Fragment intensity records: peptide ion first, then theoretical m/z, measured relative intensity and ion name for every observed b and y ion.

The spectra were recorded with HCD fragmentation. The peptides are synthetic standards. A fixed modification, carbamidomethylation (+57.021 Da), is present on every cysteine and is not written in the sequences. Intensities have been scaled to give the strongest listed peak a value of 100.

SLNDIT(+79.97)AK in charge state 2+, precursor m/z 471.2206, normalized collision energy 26
* mz:147.113, RelativeIntensity:7, ann:y1
* mz:201.123, RelativeIntensity:49, ann:b2
* mz:218.150, RelativeIntensity:7, ann:y2
* mz:315.166, RelativeIntensity:3, ann:b3
* mz:371.163, RelativeIntensity:3, ann:y6²⁺
* mz:399.164, RelativeIntensity:8, ann:y3
* mz:427.705, RelativeIntensity:5, ann:y7²⁺
* mz:430.193, RelativeIntensity:5, ann:b4
* mz:512.248, RelativeIntensity:6, ann:y4
* mz:627.275, RelativeIntensity:16, ann:y5
* mz:724.291, RelativeIntensity:16, ann:b6
* mz:741.318, RelativeIntensity:100, ann:y6
* mz:854.402, RelativeIntensity:2, ann:y7

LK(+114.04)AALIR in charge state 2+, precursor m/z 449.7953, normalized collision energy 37
* mz:175.119, RelativeIntensity:20, ann:y1
* mz:288.203, RelativeIntensity:5, ann:y2
* mz:356.229, RelativeIntensity:2, ann:b2
* mz:393.253, RelativeIntensity:4, ann:y6²⁺
* mz:401.287, RelativeIntensity:6, ann:y3
* mz:427.266, RelativeIntensity:2, ann:b3
* mz:472.324, RelativeIntensity:21, ann:y4
* mz:498.303, RelativeIntensity:1, ann:b4
* mz:543.361, RelativeIntensity:100, ann:y5
* mz:611.388, RelativeIntensity:2, ann:b5
* mz:785.499, RelativeIntensity:29, ann:y6

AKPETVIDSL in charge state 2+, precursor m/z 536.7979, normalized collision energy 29
* mz:132.102, RelativeIntensity:65, ann:y1
* mz:200.139, RelativeIntensity:48, ann:b2
* mz:219.134, RelativeIntensity:100, ann:y2
* mz:334.161, RelativeIntensity:12, ann:y3
* mz:426.235, RelativeIntensity:8, ann:b4
* mz:427.735, RelativeIntensity:5, ann:b8²⁺
* mz:447.245, RelativeIntensity:5, ann:y4
* mz:471.251, RelativeIntensity:4, ann:b9²⁺
* mz:527.282, RelativeIntensity:10, ann:b5
* mz:626.351, RelativeIntensity:45, ann:b6
* mz:739.435, RelativeIntensity:39, ann:b7
* mz:854.462, RelativeIntensity:84, ann:b8
* mz:873.456, RelativeIntensity:35, ann:y8
* mz:941.494, RelativeIntensity:47, ann:b9